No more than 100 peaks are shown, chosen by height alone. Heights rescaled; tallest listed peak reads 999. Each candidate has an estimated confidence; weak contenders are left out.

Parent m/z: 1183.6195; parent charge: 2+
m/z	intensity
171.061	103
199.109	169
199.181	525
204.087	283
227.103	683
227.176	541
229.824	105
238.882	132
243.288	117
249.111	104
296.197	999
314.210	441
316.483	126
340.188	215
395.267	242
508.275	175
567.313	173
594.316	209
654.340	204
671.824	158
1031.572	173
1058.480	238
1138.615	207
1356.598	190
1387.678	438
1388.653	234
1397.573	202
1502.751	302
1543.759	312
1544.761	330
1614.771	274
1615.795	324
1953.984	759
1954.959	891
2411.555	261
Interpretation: IISVPEIAGVSELYDWYANVK
Posterior probability: 0.90
PTMs: none | Chemical formula: C111H168N24O33 | Cleavages seen: 8 of 20 | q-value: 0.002 | Observed mass: 2365.224 Da | Order not fixed by the main ion series: P5-I7, G9-V10, S11-L13, Y14-W16, Y17-K21
Fragment ions: int(PE-CO) 199.11, a2 199.18, int(PE) 227.10, b2 227.18, b3-H2O 296.20, b3 314.21, int(PEI) 340.19, b4-H2O 395.27, int(PEIAGV) 567.31, y5 594.32, y8 1058.48, y11 1387.68, y13 1543.76, y13 iso1 1544.76, y14 1614.77, y17 1953.98

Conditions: Digested with trypsin. Fragmentation used: HCD.